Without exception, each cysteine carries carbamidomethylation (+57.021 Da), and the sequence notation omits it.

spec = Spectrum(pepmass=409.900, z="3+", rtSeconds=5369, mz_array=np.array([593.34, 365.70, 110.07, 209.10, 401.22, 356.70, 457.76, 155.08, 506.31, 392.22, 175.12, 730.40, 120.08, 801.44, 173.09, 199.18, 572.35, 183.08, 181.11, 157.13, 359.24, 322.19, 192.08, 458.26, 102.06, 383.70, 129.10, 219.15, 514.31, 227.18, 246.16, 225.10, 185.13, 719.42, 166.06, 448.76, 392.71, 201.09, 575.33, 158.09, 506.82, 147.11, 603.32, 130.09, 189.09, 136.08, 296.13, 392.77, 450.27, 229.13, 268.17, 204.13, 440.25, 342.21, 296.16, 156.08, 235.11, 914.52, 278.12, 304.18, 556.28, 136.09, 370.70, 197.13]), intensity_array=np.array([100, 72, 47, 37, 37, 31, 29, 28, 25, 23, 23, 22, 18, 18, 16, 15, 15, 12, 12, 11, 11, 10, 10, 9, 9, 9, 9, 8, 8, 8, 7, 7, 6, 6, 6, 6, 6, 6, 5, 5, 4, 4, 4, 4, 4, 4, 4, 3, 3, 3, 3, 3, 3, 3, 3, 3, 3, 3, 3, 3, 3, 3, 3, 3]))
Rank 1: EALLAHSFLAR
Estimated probability: 99%
Also possible: none found
Modifications: none
Monoisotopic mass: 1226.6772 Da
Intensity explained: 80%
Bond coverage: 9 of 10
Species: Mus musculus
Neutral mass: 1226.678 Da
Residues whose order the peaks leave open: E1-A2
Assigned peaks:
102.06  a1
110.07  imm H
120.08  imm F
157.13  internal-AL-CO
158.09  y1-NH3
173.09  a2
175.12  y1
181.11  internal-AH-CO
183.08  b2-H2O
185.13  internal-AL
199.18  internal-LL-CO
201.09  b2
209.10  internal-AH
225.10  internal-HS
227.18  internal-LL
229.13  y2-NH3
235.11  internal-SF
246.16  y2
296.16  b3-H2O
322.19  internal-LAH
342.21  y3-NH3
356.70  y6-H2O++
359.24  y3
365.70  y6++
392.22  y7-H2O++
392.71  y7-NH3++
401.22  y7++
448.76  y8-H2O++
457.76  y8++
506.31  y4
514.31  y9++
575.33  y5-H2O
593.34  y5
730.40  y6
801.44  y7
914.52  y8

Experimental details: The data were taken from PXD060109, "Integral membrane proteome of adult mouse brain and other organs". The sample originates from Mus musculus. Sample conditions: genotype: wild type; material: skeletal muscle; extract: integral membrane fraction (carbonate-extracted); time: adult. Digest: trypsin.